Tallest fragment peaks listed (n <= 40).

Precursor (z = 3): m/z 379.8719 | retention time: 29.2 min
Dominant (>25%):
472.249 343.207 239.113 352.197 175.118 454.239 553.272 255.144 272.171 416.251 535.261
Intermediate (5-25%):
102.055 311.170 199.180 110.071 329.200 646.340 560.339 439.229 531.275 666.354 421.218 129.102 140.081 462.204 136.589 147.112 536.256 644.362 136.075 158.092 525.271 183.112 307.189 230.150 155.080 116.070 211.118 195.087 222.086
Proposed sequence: THISNIEAPR - confident
Modified residues: none | Calculated monoisotopic mass: 1136.5938 Da | Error: +0.0 ppm | Share of listed intensity explained: 72% | Backbone bonds with an ion: 8 of 9 | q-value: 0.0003 | Organism: Blautia producta | Observed mass: 1136.594 Da
Identified fragments: y4 at 472.249 | y3 at 343.207 | b2 at 239.113 | b3 at 352.197 | y1 at 175.118 | y4-H2O at 454.239 | b5 at 553.272 | y2-NH3 at 255.144 | y2 at 272.171 | b5-H2O at 535.261 | imm. E at 102.055 | imm. H at 110.071 | b4 at 439.229 | b6 at 666.354 | b4-H2O at 421.218 | y2^2+ at 136.589 | y1-NH3 at 158.092 | a2 at 211.118

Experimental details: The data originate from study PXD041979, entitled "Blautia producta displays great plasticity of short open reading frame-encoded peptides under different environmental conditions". The sample material stems from Blautia producta ATCC 27340 = DSM 2950. Recorded for this sample: strain: DSM 2950; genome: CP039126; material: cells; time: exponential phase; medium: YCFA; extract: low-molecular-weight fraction, basic depletion (ACN/TEAB). Protease used: trypsin. How were the ions fragmented? By HCD.